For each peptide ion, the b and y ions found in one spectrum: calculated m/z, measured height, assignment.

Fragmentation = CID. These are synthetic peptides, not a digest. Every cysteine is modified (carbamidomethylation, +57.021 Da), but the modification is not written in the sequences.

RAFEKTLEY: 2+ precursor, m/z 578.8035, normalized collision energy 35
<peaks>
182.08, 8% y(1)
228.15, 5% b(2)
311.12, 9% y(2)
316.68, 3% b(5) 2+
327.18, 1% y(5) 2+
367.20, 5% b(6) 2+
375.21, 18% b(3)
391.70, 2% y(6) 2+
424.21, 23% y(3)
465.23, 22% y(7) 2+
488.27, 100% b(8) 2+
504.26, 70% b(4)
525.26, 6% y(4)
632.35, 65% b(5)
653.35, 12% y(5)
733.40, 26% b(6)
782.39, 1% y(6)
846.48, 77% b(7)
929.46, 2% y(7)
975.53, 10% b(8)
1000.50, 2% y(8)
</peaks>

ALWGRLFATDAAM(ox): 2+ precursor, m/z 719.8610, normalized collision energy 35
<peaks>
237.09, 14% y(2)
308.13, 12% y(3)
371.21, 7% b(3)
423.15, 29% y(4)
428.23, 1% b(4)
458.26, 5% b(8) 2+
506.25, 9% y(9) 2+
508.79, 9% b(9) 2+
524.20, 48% y(5)
534.76, 4% y(10) 2+
566.30, 11% b(10) 2+
584.33, 14% b(5)
595.24, 75% y(6)
601.82, 13% b(11) 2+
627.80, 48% y(11) 2+
637.34, 38% b(12) 2+
684.34, 8% y(12) 2+
697.41, 100% b(6)
742.31, 20% y(7)
844.48, 94% b(7)
855.39, 9% y(8)
915.52, 86% b(8)
1011.49, 4% y(9)
1016.57, 80% b(9)
1068.51, 13% y(10)
1131.59, 25% b(10)
1202.63, 36% b(11)
1254.59, 4% y(11)
1273.67, 61% b(12)
</peaks>

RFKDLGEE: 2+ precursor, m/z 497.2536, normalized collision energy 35
<peaks>
148.06, 12% y(1)
277.10, 45% y(2)
330.70, 1% b(5) 2+
334.12, 1% y(3)
345.67, 3% y(6) 2+
359.21, 5% b(6) 2+
419.20, 8% y(7) 2+
423.73, 97% b(7) 2+
432.27, 5% b(3)
447.21, 3% y(4)
547.30, 4% b(4)
717.40, 34% b(6)
846.45, 100% b(7)
</peaks>

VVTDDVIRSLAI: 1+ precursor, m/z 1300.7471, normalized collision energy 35
<peaks>
559.36, 4% y(5)
629.31, 3% b(6)
672.44, 6% y(6)
742.40, 1% b(7)
771.51, 60% y(7)
886.54, 100% y(8)
898.50, 14% b(8)
985.53, 9% b(9)
1001.56, 6% y(9)
1098.62, 9% b(10)
1169.65, 23% b(11)
</peaks>

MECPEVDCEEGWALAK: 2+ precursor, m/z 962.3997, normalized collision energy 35
<peaks>
331.23, 3% y(3)
402.27, 8% y(4)
421.12, 16% b(3)
588.35, 1% y(5)
589.76, 1% y(10) 2+
645.37, 9% y(6)
647.22, 4% b(5)
746.28, 15% b(6)
752.34, 16% y(13) 2+
774.41, 6% y(7)
832.36, 100% y(14) 2+
861.31, 8% b(7)
896.88, 2% y(15) 2+
903.46, 4% y(8)
1021.34, 2% b(8)
1063.49, 13% y(9)
1150.39, 3% b(9)
1178.51, 39% y(10)
1277.58, 9% y(11)
1279.43, 5% b(10)
1336.45, 2% b(11)
1406.63, 2% y(12)
1503.68, 44% y(13)
1522.53, 6% b(12)
1593.57, 4% b(13)
1706.65, 4% b(14)
1777.69, 2% b(15)
</peaks>

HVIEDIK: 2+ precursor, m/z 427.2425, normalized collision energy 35
<peaks>
147.11, 7% y(1)
237.13, 17% b(2)
260.20, 78% y(2)
309.18, 2% y(5) 2+
350.22, 5% b(3)
354.19, 1% b(6) 2+
358.71, 1% y(6) 2+
375.22, 2% y(3)
479.26, 3% b(4)
504.27, 1% y(4)
594.29, 100% b(5)
617.35, 21% y(5)
707.37, 5% b(6)
716.42, 5% y(6)
</peaks>

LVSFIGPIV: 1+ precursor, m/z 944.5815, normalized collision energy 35
<peaks>
328.22, 13% y(3)
385.24, 31% y(4)
447.26, 13% b(4)
498.33, 69% y(5)
560.34, 69% b(5)
617.37, 61% b(6)
645.40, 37% y(6)
714.42, 39% b(7)
732.43, 59% y(7)
827.50, 100% b(8)
831.50, 13% y(8)
</peaks>

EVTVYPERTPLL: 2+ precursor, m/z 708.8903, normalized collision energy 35
<peaks>
229.12, 1% b(2)
330.17, 4% b(3)
342.24, 6% y(3)
413.25, 2% y(7) 2+
429.23, 8% b(4)
443.29, 4% y(4)
494.78, 8% y(8) 2+
544.31, 3% y(9) 2+
586.80, 6% b(10) 2+
592.30, 18% b(5)
594.83, 9% y(10) 2+
599.39, 5% y(5)
643.34, 32% b(11) 2+
644.37, 21% y(11) 2+
689.35, 2% b(6)
728.43, 2% y(6)
818.39, 2% b(7)
825.48, 100% y(7)
974.49, 4% b(8)
988.55, 58% y(8)
1075.54, 12% b(9)
1087.61, 5% y(9)
1188.66, 5% y(10)
</peaks>

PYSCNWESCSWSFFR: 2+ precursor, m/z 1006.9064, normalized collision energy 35
<peaks>
322.19, 6% y(2)
348.16, 4% b(3)
469.26, 12% y(3)
508.19, 3% b(4)
538.73, 1% y(8) 2+
556.29, 37% y(4)
622.23, 5% b(5)
742.37, 20% y(5)
753.32, 1% y(11) 2+
808.31, 10% b(6)
829.40, 30% y(6)
833.33, 4% y(12) 2+
876.85, 10% y(13) 2+
937.35, 14% b(7)
958.38, 6% y(14) 2+
989.43, 48% y(7)
1024.38, 2% b(8)
1076.46, 100% y(8)
1184.41, 3% b(9)
1205.50, 80% y(9)
1271.45, 2% b(10)
1391.58, 33% y(10)
1457.52, 6% b(11)
1505.63, 21% y(11)
1544.56, 4% b(12)
1665.66, 11% y(12)
1691.63, 2% b(13)
1752.69, 24% y(13)
1838.69, 3% b(14)
1915.75, 1% y(14)
</peaks>